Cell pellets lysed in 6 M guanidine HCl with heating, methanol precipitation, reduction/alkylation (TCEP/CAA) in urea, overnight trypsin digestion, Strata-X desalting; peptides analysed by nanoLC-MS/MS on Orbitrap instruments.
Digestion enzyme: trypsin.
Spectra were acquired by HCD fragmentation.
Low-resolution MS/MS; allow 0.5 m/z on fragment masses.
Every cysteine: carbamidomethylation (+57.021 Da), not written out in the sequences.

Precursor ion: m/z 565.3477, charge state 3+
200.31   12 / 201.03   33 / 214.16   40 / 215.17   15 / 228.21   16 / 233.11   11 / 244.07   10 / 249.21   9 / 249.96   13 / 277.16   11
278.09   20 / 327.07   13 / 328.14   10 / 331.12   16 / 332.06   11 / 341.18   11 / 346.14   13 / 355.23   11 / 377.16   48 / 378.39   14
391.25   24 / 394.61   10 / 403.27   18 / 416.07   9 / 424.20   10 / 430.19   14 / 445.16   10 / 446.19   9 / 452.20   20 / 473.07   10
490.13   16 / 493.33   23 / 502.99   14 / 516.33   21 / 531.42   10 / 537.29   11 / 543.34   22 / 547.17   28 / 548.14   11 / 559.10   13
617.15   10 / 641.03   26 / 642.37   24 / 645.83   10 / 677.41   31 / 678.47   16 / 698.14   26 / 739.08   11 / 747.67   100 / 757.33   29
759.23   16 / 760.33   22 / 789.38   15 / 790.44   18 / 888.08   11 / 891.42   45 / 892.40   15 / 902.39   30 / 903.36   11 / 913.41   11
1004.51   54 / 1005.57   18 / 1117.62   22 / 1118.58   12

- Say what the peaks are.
  346.14: y3
493.33: y4
677.41: y6
790.44: y7
891.42: y8
1004.51: y9
502.99: y9(2+)
1117.62: y10
641.03: y11(2+)
698.14: y12(2+)
747.67: y13(2+)
201.03: b2
678.47: y6 iso1
892.40: y8 iso1
1005.57: y9 iso1
1118.58: y10 iso1

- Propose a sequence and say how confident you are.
  SIVNYIITLLAFAKK - 0.99

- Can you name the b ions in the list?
  b2.